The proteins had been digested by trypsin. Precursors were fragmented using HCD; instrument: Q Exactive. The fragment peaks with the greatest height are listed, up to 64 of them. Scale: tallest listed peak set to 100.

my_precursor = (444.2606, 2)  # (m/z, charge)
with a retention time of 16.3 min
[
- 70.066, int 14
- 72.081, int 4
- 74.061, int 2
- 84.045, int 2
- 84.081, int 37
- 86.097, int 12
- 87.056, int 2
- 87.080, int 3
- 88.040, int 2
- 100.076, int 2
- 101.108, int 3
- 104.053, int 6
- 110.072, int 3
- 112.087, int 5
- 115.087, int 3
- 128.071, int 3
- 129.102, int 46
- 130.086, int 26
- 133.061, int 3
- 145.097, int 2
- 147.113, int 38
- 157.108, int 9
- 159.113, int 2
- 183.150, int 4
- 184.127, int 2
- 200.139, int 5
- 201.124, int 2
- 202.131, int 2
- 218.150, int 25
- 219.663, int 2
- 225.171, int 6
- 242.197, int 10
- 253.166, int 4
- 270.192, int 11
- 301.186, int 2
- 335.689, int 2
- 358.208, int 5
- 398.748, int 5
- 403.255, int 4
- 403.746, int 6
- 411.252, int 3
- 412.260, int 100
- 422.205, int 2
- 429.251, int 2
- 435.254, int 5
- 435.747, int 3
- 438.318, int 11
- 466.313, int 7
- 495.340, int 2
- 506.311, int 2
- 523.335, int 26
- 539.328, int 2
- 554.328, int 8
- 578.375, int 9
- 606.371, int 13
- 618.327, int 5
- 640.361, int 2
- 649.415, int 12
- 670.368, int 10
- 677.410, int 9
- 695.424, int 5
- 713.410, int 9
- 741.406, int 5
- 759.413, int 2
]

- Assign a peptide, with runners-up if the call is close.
  RIPVGM[Oxidation]AK [0.99]

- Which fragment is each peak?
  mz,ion
412.26,prec-CH4SO++
129.10,y1-H2O+
147.11,y1+
84.08,immonium K-NH3
130.09,y1-NH3+
523.34,b5+
218.15,y2+
70.07,immonium P
606.37,b6-CH4SO+
86.10,immonium L/I
438.32,a4+
270.19,b2+
242.20,a2+
670.37,b6+
677.41,b7-CH4SO+
713.41,a7+
554.33,y6-CH4SO+
466.31,b4+
104.05,immonium M
741.41,b7+
200.14,y2-H2O+
618.33,y6+
112.09,immonium R-NH3
358.21,y4-CH4SO+
435.25,prec-H2O++
253.17,b2-NH3+
72.08,immonium V
435.75,prec-NH3++
101.11,immonium K
301.19,y3-CH4SO+
422.21,y4+
506.31,b5-NH3+
201.12,y2-NH3+
335.69,b6++
495.34,a5+

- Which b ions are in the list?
  b2, b4, b5, b6 and b7.

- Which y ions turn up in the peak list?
  y1, y2, y4 and y6.

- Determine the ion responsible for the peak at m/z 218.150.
  The ion y2+ gives the peak at m/z 218.150; it corresponds to the last 2 residues (AK), charge 1+.